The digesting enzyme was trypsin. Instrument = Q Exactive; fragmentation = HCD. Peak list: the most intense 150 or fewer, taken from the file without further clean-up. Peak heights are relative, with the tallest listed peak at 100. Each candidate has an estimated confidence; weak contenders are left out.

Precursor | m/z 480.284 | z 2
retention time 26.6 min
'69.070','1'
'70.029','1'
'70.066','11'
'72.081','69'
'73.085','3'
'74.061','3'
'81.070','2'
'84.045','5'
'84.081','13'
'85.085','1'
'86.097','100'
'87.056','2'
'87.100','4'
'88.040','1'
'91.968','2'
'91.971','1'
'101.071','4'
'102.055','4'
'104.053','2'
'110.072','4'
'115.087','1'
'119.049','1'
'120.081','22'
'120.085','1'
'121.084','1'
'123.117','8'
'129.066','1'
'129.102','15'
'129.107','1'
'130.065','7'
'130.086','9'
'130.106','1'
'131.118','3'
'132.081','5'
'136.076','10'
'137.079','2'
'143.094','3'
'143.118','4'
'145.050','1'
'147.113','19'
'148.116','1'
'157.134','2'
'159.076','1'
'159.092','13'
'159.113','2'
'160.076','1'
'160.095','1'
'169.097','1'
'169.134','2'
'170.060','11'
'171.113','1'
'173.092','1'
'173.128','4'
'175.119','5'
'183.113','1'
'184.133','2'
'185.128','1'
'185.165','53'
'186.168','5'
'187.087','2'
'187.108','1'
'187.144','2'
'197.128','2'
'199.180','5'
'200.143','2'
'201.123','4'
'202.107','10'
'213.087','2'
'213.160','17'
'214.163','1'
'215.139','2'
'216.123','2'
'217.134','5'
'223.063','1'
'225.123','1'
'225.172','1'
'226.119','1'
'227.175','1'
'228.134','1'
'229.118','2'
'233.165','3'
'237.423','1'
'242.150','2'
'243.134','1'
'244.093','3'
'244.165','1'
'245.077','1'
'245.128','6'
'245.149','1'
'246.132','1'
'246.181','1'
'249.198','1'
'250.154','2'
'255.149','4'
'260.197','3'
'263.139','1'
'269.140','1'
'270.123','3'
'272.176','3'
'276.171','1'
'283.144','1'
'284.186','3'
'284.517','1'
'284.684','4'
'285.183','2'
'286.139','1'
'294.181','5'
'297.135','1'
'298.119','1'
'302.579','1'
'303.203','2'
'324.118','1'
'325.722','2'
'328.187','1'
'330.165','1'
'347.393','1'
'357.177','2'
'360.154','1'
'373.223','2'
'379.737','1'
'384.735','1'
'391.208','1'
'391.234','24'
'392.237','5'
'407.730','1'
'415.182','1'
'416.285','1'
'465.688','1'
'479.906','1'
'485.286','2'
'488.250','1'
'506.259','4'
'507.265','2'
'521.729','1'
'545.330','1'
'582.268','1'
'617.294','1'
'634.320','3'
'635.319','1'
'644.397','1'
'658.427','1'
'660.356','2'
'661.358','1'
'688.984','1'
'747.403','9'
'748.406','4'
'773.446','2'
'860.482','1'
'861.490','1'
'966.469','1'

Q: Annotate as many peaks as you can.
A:
* 147.113 = y1 +K
* 294.181 = y2 +F
* 391.234 = y3 +P
* 506.259 = y4 +D
* 634.320 = y5 +Q
* 747.403 = y6 +L
* 860.482 = y7 +L
* 213.160 = b2 +VL
* 129.102 = y1-H2O
* 130.086 = y1-NH3
* 276.171 = y2-H2O
* 373.223 = y3-H2O
* 488.250 = y4-H2O
* 617.294 = y5-NH3
* 185.165 = a2
* 199.180 = internal LL-CO
* 213.087 = internal DP
* 217.134 = internal PF-CO
* 227.175 = internal LL
* 242.150 = internal LQ
* 244.093 = internal QD
* 245.128 = internal PF
* 357.177 = internal LQD
* 360.154 = internal DPF
* 70.066 = P immonium
* 72.081 = V immonium
* 84.045 = Q-NH3 immonium
* 84.081 = K-NH3 immonium
* 86.097 = L/I immonium
* 88.040 = D immonium
* 101.071 = Q immonium
* 120.081 = F immonium
* 73.085 = V immonium isotope
* 85.085 = K-NH3 immonium isotope
* 87.100 = L/I immonium isotope
* 121.084 = F immonium isotope
* 148.116 = y1 isotope
* 186.168 = a2 isotope
* 214.163 = b2 isotope
* 246.132 = internal PF isotope
* 392.237 = y3 isotope
* 507.265 = y4 isotope
* 635.319 = y5 isotope
* 748.406 = y6 isotope

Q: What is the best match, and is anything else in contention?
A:
1. VLLQDPFK (99%)

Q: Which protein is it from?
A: DEAD/DEAH box helicase (KSV97_10640, A0AAW4MTH8, Catenibacterium mitsuokai), residues 556 to 563.

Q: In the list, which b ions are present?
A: b2.